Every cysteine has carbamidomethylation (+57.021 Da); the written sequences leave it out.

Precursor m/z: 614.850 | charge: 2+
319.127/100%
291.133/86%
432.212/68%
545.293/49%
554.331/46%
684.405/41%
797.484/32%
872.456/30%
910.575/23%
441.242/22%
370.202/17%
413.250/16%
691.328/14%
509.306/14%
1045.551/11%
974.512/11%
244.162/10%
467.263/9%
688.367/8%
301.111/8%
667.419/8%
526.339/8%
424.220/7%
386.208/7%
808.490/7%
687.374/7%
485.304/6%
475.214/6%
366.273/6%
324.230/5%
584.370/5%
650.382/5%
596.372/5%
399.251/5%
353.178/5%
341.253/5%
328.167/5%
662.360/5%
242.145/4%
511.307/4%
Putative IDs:
- (+26)-YEILAANAIPK | very likely, 90%
Modified residues: an acetaldehyde adduct on the N-terminus | Intensity explained: 62% | Bond coverage: 6 of 10 | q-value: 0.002 | Source protein: Myosin-11 (MYH11, P35749) | Location: 728-738 | Stretches of unproven order: Y1-E2, N7-A8, P10-K11
Fragment matches:
319.127/100% (b2)
291.133/86% (a2)
432.212/68% (b3)
545.293/49% (b4)
554.331/46% (?)
684.405/41% (y7)
797.484/32% (y8)
872.456/30% (b8)
910.575/23% (y9)
441.242/22% (?)
370.202/17% (?)
413.250/16% (?)
691.328/14% (?)
509.306/14% (?)
1045.551/11% (?)
974.512/11% (?)
244.162/10% (y2)
467.263/9% (?)
688.367/8% (?)
301.111/8% (?)
667.419/8% (?)
526.339/8% (?)
424.220/7% (?)
386.208/7% (?)
808.490/7% (?)
687.374/7% (b6)
485.304/6% (?)
475.214/6% (?)
366.273/6% (?)
324.230/5% (?)
584.370/5% (?)
650.382/5% (?)
596.372/5% (?)
399.251/5% (y8^2)
353.178/5% (?)
341.253/5% (?)
328.167/5% (?)
662.360/5% (?)
242.145/4% (?)
511.307/4% (y10-H2O^2)

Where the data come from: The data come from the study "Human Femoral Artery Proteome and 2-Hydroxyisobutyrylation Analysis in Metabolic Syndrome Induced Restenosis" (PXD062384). Sample organism: Homo sapiens. Proteolysis: trypsin. Analysis was carried out on timsTOF Pro. The software merged each recognised isotope cluster into one peak at charge 1.